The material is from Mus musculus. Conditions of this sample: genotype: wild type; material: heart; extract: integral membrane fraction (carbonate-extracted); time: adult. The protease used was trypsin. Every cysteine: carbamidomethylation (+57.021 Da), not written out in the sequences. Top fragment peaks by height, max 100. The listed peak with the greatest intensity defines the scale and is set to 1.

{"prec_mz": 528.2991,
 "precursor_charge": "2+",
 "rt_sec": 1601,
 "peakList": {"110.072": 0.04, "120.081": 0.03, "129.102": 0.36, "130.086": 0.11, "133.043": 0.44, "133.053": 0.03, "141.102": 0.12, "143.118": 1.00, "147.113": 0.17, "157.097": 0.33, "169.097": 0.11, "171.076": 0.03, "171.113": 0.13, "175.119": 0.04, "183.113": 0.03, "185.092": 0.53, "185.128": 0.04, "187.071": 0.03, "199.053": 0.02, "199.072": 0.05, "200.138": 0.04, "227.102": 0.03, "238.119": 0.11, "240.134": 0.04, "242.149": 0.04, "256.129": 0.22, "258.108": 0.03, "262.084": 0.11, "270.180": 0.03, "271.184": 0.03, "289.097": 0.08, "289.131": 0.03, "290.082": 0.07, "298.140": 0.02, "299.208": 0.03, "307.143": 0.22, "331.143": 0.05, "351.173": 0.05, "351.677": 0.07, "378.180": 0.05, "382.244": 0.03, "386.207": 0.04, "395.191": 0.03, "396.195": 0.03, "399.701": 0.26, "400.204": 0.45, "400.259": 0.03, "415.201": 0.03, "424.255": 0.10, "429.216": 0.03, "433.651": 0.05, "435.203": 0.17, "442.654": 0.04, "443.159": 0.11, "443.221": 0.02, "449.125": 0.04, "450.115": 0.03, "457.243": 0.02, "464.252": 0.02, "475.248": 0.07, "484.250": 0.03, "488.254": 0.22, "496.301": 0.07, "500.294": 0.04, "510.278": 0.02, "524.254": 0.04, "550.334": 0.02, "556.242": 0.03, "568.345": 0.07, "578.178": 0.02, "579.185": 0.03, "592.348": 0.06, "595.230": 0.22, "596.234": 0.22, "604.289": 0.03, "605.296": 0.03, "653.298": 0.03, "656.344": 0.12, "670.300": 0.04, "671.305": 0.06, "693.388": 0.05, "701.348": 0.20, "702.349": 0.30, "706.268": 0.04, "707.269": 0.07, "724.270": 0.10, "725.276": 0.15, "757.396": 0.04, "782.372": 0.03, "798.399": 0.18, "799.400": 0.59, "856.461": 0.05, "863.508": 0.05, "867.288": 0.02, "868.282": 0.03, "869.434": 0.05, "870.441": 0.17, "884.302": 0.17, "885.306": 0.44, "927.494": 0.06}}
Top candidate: KAVTPAPPM(ox)K
Probability correct: 90%
Modified residues: oxidation on M9
Calculated mass: 1054.5845 Da
Share of listed intensity explained: 16%
Cleavages seen: 6 of 9
From protein: NADH dehydrogenase [ubiquinone] 1 alpha subcomplex subunit 7 (Ndufa7, Q9Z1P6)
Measured neutral mass: 1054.584 Da
Residues whose order the peaks leave open: P5-A6, P7-M9
Interpreted peaks:
129.102,y(1)-H2O+
488.254,y(4)+
147.113,y(1)+
656.344,y(6)+
130.086,y(1)-NH3+
424.255,y(4)-CH4SO+
496.301,prec-CH4SO++
568.345,b(6)+
927.494,y(9)+
592.348,y(6)-CH4SO+
693.388,y(7)-CH4SO+
856.461,y(8)+
200.138,b(2)+
757.396,y(7)+
382.244,b(4)-H2O+
299.208,b(3)+
400.259,b(4)+
183.113,b(2)-NH3+
464.252,y(9)++
550.334,b(6)-H2O+
Probable co-eluting peptide: GICECGACK [z=2] - b(2)+ 171.113, y(2)+ 307.143, b(3)+ 331.143, y(3)+ 378.180, y(4)+ 435.203, y(5)+ 595.230, y(6)+ 724.270, y(7)+ 884.302